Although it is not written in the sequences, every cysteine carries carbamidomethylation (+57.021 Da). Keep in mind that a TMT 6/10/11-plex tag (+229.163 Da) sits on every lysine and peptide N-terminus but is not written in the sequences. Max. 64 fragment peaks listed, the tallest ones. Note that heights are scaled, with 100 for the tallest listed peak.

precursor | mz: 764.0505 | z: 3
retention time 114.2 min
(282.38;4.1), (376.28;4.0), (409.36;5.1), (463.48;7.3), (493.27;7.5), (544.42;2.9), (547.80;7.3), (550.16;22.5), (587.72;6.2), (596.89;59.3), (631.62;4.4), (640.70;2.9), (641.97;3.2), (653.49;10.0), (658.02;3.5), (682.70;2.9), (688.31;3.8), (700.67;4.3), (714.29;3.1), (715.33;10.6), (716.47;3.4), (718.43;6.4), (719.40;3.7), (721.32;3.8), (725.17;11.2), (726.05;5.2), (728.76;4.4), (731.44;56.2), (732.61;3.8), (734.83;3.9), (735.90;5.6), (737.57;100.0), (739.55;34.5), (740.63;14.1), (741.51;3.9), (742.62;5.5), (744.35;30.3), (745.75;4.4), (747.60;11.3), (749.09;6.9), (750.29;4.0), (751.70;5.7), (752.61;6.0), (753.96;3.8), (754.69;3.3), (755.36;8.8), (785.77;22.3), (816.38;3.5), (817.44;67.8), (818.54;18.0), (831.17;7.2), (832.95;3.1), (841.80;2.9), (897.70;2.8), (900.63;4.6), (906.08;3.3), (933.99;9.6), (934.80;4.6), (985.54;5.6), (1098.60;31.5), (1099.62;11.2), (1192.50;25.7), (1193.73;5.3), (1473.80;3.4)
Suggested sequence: SSDQAVPAIPTS(+79.97)NSYSK (0.40); alternatively SSDQAVPAIPTSNS(+79.97)YSK (0.30); alternatively SSDQAVPAIPT(+79.97)SNSYSK (0.15)
Measured neutral mass: 2289.130 Da
Fragment ions, taking the likeliest candidate: [(463.48, "y2"), (493.27, "b8^2"), (547.80, "y8-98^2"), (550.16, "b9^2"), (596.89, "y8^2"), (653.49, "y9^2"), (718.43, "b5"), (719.40, "b5 isotope"), (731.44, "precursor-98^3"), (737.57, "y11^2"), (817.44, "b6"), (818.54, "b6 isotope"), (832.95, "b14^2"), (985.54, "b8"), (1098.60, "b9"), (1099.62, "b9 isotope"), (1192.50, "y8"), (1473.80, "y11")]

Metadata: The sample was sourced from Mus musculus. Experimental condition: material: striatum; treatment: L-DOPA; extract: phosphopeptide enrichment (Fe-NTA). The proteins were cleaved with trypsin. The instrument was Orbitrap Fusion, and the fragmentation method was CID. Fragments were measured at unit resolution, so match them within 0.5 m/z.